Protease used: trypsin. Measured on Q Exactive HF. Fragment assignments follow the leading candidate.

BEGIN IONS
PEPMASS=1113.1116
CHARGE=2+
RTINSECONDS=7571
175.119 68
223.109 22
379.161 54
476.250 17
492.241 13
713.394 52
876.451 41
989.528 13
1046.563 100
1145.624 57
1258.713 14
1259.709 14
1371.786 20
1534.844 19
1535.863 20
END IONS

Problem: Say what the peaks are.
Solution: y10+ (1046.563), y1+ (175.119), y11+ (1145.624), b3+ (379.161), y7+ (713.394), y8+ (876.451), a2+ (223.109), y13+ (1371.786), y14+ (1534.844), internal YQIA (476.250), y12+ (1258.713), y12+ M+1 (1259.709), y9+ (989.528), b4+ (492.241)

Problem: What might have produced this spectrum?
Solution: SYQIAQYLIVGLYPAALADR (prob. 90%)

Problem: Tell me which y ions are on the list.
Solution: y1, y7, y8, y9, y10, y11, y12, y13 and y14.

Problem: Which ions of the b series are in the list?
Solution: b3 and b4.

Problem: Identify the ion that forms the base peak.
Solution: Identity of m/z 1046.563: y10+ - the last 10 residues (GLYPAALADR), charge 1+.

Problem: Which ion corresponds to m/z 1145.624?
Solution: Ion: y11+. m/z: 1145.624. Corresponds to the last 11 residues (VGLYPAALADR), charge 1+.